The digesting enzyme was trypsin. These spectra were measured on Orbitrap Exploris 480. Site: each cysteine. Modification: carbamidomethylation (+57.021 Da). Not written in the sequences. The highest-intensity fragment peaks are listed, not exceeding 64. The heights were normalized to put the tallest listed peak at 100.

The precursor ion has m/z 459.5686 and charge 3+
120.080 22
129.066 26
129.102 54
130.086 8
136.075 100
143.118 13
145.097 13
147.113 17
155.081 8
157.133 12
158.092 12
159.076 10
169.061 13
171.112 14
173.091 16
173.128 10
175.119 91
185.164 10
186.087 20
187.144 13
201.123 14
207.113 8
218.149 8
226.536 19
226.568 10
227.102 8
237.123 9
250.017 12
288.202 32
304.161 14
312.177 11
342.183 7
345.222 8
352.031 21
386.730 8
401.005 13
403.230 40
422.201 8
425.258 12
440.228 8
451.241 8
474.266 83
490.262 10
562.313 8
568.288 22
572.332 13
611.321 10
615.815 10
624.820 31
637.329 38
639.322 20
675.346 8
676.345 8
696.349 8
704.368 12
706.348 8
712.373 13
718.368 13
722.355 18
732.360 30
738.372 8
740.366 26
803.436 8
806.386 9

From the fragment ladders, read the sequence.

Precursor (3+) at m/z 459.5686: neutral mass 1375.684 Da.

The y ladder begins at 19.018 (water plus a proton) and is read from the C-terminus:
y1 175.119: +156.101 = R
y2 304.161: +129.042 = E
y3 403.230: +99.069 = V
y4 474.266: +71.036 = A
y5 637.329: +163.063 = Y
y6 738.372: +101.043 = T
The whole peptide (MH+) lies 638.32 above the last y ion, matching residues not identified by this step

The b series goes from the N-terminus, and its starting value is a proton (1.007):
b(n) 129.066: +128.059 = tentatively Q, or A + G, order unknown
b(n) 186.087: +57.021 = G
b(n) 568.288: +382.201 = residues not identified by this step
b(n) 639.322: +71.034 = A
b(n) 740.366: +101.044 = T

The steps fix [128.059 Da]G[382.201 Da]ATYAVER, where a mass stands for residues that they leave open.

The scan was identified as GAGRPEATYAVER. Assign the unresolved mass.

Gap 128.059 -> GA (128.059)
Gap 382.201 -> RPE (382.196)
The peptide's calculated mass is 1375.684 Da.

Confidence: almost certain
Ion assignments: 129.066 b2 | 136.075 immonium Y | 143.118 AV-CO internal | 145.097 AT-CO internal | 155.081 AT-H2O internal | 158.092 a3 | 171.112 AV internal | 173.091 AT internal | 175.119 y1 | 186.087 b3 | 227.102 PE internal | 304.161 y2 | 403.230 y3 | 440.228 GRPE internal | 474.266 y4 | 568.288 b6 | 611.321 a7 | 615.815 y11-H2O++ | 624.820 y11++ | 637.329 y5 | 639.322 b7 | 712.373 a8 | 722.355 b8-H2O | 738.372 y6 | 740.366 b8